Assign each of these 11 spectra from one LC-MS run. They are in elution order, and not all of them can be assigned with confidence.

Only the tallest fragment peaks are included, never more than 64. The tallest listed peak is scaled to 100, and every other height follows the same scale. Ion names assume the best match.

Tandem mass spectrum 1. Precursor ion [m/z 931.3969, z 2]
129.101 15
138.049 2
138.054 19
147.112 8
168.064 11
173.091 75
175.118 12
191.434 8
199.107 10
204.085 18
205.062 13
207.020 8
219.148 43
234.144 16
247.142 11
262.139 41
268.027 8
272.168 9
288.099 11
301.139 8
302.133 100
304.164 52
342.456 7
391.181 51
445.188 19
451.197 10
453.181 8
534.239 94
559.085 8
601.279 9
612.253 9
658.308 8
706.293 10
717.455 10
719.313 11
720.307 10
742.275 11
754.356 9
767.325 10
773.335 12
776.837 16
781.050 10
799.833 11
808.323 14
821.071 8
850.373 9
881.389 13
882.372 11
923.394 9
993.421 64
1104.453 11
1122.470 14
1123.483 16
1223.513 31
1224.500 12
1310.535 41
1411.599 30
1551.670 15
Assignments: 147.112 [y1] | 234.144 [y2] | 658.308 [y5] | 773.335 [y6] | 993.421 [y8] | 1122.470 [y9] | 1223.513 [y10] | 612.253 [y10++] | 1310.535 [y11] | 1411.599 [y12] | 706.293 [y12++] | 808.323 [y14++] | 247.142 [b2] | 304.164 [b3] | 451.197 [b4] | 129.101 [y1-H2O] | 1104.453 [y9-H2O] | 534.239 [b5-H2O] | 219.148 [a2] | 205.062 [internal GM(+15.99)] | 1123.483 [y9 M+1]
Ranking:
- VFGM(+15.99)TSTEGYDH(+57.02)TESK: 0.45
- VFGM(+15.99)TSTEGYDHTE(+57.02)SK: 0.20
- VFGM(+15.99)TSTEGYD(+57.02)HTESK: 0.05
- something else: 0.30
These differ only in where the modification sits.

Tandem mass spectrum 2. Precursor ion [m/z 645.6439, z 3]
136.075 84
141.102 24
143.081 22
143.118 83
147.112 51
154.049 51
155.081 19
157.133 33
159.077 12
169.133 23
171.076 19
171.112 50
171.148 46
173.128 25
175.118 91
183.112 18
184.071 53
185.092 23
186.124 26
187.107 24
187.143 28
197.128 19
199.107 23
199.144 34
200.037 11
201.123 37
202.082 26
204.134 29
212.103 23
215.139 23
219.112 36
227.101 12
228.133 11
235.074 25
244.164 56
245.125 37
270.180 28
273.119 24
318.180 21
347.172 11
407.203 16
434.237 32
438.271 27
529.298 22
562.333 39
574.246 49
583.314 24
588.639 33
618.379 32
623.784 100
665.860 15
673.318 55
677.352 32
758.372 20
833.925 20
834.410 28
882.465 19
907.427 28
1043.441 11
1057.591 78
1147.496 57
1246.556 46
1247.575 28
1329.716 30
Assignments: 175.118 [y1] | 434.237 [y4] | 562.333 [y5] | 677.352 [y6] | 1147.496 [y10] | 574.246 [y10++] | 1246.556 [y11] | 623.784 [y11++] | 673.318 [y12++] | 758.372 [y14++] | 202.082 [b3] | 273.119 [b4] | 1043.441 [y9-NH3] | 184.071 [b3-H2O] | 245.125 [a4] | 270.180 [internal AVV] | 318.180 [internal FAV] | 347.172 [internal GAFA]
Ranking:
- GSGAFAVVVSH(+15.99)DDDKGTTR: 0.70
- something else: 0.30

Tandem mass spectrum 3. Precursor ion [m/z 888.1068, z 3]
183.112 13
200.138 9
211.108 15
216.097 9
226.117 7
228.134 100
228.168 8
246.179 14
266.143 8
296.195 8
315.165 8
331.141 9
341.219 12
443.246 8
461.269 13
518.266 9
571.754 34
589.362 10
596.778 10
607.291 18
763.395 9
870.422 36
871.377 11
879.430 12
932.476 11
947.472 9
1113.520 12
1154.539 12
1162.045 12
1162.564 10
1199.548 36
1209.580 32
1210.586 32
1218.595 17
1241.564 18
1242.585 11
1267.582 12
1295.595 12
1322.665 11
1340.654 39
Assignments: 246.179 [y2] | 461.269 [y4] | 589.362 [y5] | 932.476 [y8] | 1209.580 [y10] | 1322.665 [y11] | 228.134 [b2] | 341.219 [b3] | 871.377 [b7] | 571.754 [b9++] | 1241.564 [b10] | 228.168 [y2-H2O] | 596.778 [y10-NH3++] | 211.108 [b2-NH3] | 200.138 [a2] | 216.097 [internal TN] | 315.165 [internal TNV] | 1210.586 [y10 M+1]
Ranking:
- LNLEDND(+57.02)RDVVINYNNDKTNVK: 0.20
- LNLED(+57.02)NDRDVVINYNNDKTNVK: 0.20
- LNLE(+57.02)DNDRDVVINYNNDKTNVK: 0.20
- LNLEDNDRD(+57.02)VVINYNNDKTNVK: 0.05
- something else: 0.35
These differ only in where the modification sits.

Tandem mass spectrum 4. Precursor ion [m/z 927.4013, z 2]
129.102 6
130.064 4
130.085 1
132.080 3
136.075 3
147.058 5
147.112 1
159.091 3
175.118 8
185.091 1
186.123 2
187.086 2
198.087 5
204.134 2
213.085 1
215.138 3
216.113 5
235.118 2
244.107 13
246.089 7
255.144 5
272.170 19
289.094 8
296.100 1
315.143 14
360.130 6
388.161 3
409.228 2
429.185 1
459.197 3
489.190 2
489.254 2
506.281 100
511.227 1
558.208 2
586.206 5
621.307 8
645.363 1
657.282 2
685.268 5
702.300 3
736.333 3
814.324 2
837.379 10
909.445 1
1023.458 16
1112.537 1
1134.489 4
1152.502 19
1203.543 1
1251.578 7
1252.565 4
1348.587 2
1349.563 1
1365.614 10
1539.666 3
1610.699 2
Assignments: nothing assigned
Ranking: no reliable match

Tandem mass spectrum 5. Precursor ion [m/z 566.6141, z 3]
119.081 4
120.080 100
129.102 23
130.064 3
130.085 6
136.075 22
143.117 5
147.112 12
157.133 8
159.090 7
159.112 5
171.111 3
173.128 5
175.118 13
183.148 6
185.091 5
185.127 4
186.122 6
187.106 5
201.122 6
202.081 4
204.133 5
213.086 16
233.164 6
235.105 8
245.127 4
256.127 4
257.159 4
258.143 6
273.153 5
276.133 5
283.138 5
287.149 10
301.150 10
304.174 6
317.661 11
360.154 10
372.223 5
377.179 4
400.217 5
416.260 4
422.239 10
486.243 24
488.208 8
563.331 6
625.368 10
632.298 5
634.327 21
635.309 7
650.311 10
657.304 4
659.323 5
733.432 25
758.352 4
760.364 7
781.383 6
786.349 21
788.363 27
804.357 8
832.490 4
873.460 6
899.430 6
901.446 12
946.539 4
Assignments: 147.112 [y1] | 422.239 [y3] | 317.661 [y5++] | 781.383 [y6] | 304.174 [b2] | 804.357 [b8] | 129.102 [y1-H2O] | 130.085 [y1-NH3] | 257.159 [y2-H2O] | 258.143 [y2-NH3] | 632.298 [y12-H2O++] | 287.149 [b2-NH3] | 486.243 [b4-H2O] | 657.304 [b7-H2O] | 786.349 [b8-H2O] | 899.430 [b9-H2O] | 185.091 [internal PD-CO] | 202.081 [internal SGG] | 213.086 [internal PD] | 245.127 [internal FP] | 276.133 [internal FQ] | 360.154 [internal FPD] | 488.208 [internal PDFQ] | 120.080 [imm(F)]
Ranking:
- FRP(+15.99)SGGGELFPDFQK: 0.60
- FRPSGGGELFP(+15.99)DFQK: 0.10
- something else: 0.30
These differ only in where the modification sits.

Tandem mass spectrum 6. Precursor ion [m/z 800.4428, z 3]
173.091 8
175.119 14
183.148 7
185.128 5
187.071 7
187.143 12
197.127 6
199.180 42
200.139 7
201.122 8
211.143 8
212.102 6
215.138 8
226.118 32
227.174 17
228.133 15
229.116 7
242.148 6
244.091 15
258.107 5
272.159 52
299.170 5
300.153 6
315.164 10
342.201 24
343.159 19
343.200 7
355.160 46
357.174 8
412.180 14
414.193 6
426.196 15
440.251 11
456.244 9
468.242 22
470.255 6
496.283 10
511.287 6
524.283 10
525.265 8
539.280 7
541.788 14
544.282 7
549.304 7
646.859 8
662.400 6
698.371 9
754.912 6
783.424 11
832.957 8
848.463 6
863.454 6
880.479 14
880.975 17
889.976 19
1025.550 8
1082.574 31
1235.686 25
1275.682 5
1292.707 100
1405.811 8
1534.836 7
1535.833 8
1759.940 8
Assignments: 175.119 [y1] | 662.400 [y5] | 848.463 [y6] | 1082.574 [y8] | 541.788 [y8++] | 1292.707 [y10] | 646.859 [y10++] | 1405.811 [y11] | 1534.836 [y12] | 1759.940 [y14] | 880.479 [y14++] | 227.174 [b2] | 342.201 [b3] | 470.255 [b5] | 1275.682 [y10-NH3] | 199.180 [a2] | 228.133 [internal AGV] | 244.091 [internal DAG] | 299.170 [internal AGVA] | 300.153 [internal LDA] | 343.159 [internal DAGV] | 355.160 [internal PQE] | 357.174 [internal LDAG] | 426.196 [internal APQE] | 468.242 [internal PQEI] | 880.975 [y14++ M+1] | 1535.833 [y12 M+1]
Ranking:
- LLDAGVAPQEIPLPHE(+57.02)FLINR: 0.70
- LLDAGVAPQEIPLPH(+57.02)EFLINR: 0.05
- something else: 0.25
These differ only in where the modification sits.

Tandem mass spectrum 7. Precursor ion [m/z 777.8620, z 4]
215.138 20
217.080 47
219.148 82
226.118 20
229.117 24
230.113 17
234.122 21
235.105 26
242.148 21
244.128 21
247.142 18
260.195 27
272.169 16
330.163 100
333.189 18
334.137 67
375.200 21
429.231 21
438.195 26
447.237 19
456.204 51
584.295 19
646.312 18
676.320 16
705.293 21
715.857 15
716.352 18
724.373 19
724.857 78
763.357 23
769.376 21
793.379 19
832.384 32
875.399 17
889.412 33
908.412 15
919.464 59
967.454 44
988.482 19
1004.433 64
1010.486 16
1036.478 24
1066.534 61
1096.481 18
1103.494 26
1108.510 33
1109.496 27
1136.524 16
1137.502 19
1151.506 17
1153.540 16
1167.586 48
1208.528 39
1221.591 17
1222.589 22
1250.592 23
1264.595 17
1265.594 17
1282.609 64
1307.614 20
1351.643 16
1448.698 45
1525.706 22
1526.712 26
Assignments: 260.195 [y2] | 919.464 [y7] | 1066.534 [y8] | 1167.586 [y9] | 584.295 [y9++] | 1282.609 [y10] | 1525.706 [y12] | 763.357 [y12++] | 334.137 [b3] | 908.412 [b8] | 1208.528 [b11] | 1264.595 [y10-H2O] | 1265.594 [y10-NH3] | 1526.712 [y12 M+1]
Ranking:
- GEFVGDFRNDAIDFGWDTFDEE(+57.02)TKLK: 0.10
- GEFVGDFRNDAIDFGWDTFDE(+57.02)ETKLK: 0.10
- GEFVGDFRNDAIDFGWDTFD(+57.02)EETKLK: 0.10
- something else: 0.70
These differ only in where the modification sits.

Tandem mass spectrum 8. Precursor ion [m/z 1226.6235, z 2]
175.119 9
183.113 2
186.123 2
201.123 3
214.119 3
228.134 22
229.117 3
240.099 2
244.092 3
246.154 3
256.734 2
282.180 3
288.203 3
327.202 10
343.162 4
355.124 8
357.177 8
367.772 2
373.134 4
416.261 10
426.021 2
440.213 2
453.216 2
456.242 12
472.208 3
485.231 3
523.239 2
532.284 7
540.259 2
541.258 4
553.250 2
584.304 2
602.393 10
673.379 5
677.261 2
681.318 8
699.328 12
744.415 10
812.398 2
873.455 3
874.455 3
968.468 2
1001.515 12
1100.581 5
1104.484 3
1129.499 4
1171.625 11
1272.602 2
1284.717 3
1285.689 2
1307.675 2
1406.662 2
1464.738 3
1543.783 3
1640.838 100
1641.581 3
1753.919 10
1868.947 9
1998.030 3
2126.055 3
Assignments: 175.119 [y1] | 246.154 [y2] | 416.261 [y4] | 673.379 [y6] | 744.415 [y7] | 873.455 [y8] | 1001.515 [y9] | 1100.581 [y10] | 1171.625 [y11] | 1543.783 [y14] | 1640.838 [y15] | 1753.919 [y16] | 1868.947 [y17] | 2126.055 [y19] | 228.134 [b2] | 327.202 [b3] | 456.242 [b4] | 584.304 [b5] | 699.328 [b6] | 681.318 [b6-H2O] | 186.123 [internal NV-CO] | 201.123 [internal VE-CO] | 214.119 [internal NV] | 229.117 [internal VE] | 244.092 [internal QD] | 343.162 [internal NVE] | 355.124 [internal EQD-H2O] | 357.177 [internal VEQ] | 373.134 [internal EQD] | 541.258 [internal PSD(+57.02)LA] | 874.455 [y8 M+1]
Ranking:
- INVEQDLPSD(+57.02)LAVQEAAWGLAR: 0.75
- something else: 0.25

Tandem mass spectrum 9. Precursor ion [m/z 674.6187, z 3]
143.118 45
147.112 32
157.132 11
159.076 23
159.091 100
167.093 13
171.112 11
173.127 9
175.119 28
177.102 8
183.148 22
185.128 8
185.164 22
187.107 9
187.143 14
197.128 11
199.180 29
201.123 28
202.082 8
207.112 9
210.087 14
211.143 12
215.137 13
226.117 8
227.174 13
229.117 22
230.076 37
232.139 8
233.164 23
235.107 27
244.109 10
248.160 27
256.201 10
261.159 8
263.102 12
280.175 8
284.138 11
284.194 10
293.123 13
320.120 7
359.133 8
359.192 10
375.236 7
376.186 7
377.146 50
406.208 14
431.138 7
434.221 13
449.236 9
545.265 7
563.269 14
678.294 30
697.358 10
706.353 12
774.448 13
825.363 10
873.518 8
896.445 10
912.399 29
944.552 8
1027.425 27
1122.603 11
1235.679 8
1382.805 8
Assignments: 147.112 [y1] | 248.160 [y2] | 434.221 [y3] | 563.269 [y4] | 678.294 [y5] | 825.363 [y6] | 912.399 [y7] | 1027.425 [y8] | 230.076 [b2] | 377.146 [b3] | 545.265 [y4-H2O] | 359.133 [b3-H2O] | 202.082 [a2] | 376.186 [internal DFI] | 431.138 [internal DEE(+57.02)] | 159.091 [imm(W)]
Ranking:
- NDFIDFGWDSFDEE(+57.02)TK: 0.40
- NDFIDFGWDSFDE(+57.02)ETK: 0.35
- something else: 0.25
These differ only in where the modification sits.

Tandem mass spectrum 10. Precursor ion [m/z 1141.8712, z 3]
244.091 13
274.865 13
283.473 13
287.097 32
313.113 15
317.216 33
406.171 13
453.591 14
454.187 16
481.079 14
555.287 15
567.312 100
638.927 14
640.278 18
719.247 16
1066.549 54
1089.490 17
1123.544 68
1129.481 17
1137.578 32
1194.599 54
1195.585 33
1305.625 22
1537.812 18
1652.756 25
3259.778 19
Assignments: 317.216 [y3] | 567.312 [y5] | 1066.549 [y9] | 1123.544 [y10] | 1194.599 [y11] | 287.097 [b3] | 1089.490 [b11] | 1305.625 [y12-NH3] | 244.091 [internal EN] | 555.287 [internal PTVAW]
Ranking:
- DGNFAGLDGLEPTVAWENSQQAGDLD(+57.02)VSYGIK: 0.15
- DGNFAGLDGLEPTVAWENSQQAGD(+57.02)LDVSYGIK: 0.15
- something else: 0.70
These differ only in where the modification sits.

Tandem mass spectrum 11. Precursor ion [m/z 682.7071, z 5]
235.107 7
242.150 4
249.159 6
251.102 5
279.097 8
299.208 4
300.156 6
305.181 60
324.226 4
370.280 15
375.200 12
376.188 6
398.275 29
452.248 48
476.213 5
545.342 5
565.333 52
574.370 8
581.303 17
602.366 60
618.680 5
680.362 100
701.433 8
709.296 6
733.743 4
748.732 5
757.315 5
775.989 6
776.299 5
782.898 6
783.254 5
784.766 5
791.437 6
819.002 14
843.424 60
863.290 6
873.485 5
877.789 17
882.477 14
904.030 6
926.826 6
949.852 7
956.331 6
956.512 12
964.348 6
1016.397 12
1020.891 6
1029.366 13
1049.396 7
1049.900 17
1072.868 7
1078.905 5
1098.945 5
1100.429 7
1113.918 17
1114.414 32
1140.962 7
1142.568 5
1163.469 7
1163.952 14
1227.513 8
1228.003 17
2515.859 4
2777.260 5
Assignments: 305.181 [y3] | 452.248 [y4] | 565.333 [y5] | 680.362 [y6] | 843.424 [y7] | 956.512 [y8] | 1142.568 [y10] | 1140.962 [y20++] | 299.208 [b3] | 398.275 [b4] | 545.342 [b5] | 602.366 [b6] | 701.433 [b7] | 873.485 [b9] | 1098.945 [b20++] | 1227.513 [b23++] | 370.280 [a4] | 574.370 [a6] | 235.107 [internal FS] | 251.102 [internal SY] | 279.097 [internal YD] | 300.156 [internal GEL] | 375.200 [internal AVFG] | 376.188 [internal DLF]
Ranking:
- KVAVFGVGDQQSYGDNFC(+57.02)DAAGELYDLFSAK and a potassium ion in place of a proton (+37.956 Da), position not fixed by the fragments: 0.90

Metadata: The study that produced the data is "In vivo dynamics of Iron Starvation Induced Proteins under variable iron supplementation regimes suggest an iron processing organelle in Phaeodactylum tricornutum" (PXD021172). organism=Phaeodactylum tricornutum. Experimental condition: material: cells. Proteins were proteolysed with trypsin. Measured on Q Exactive Plus.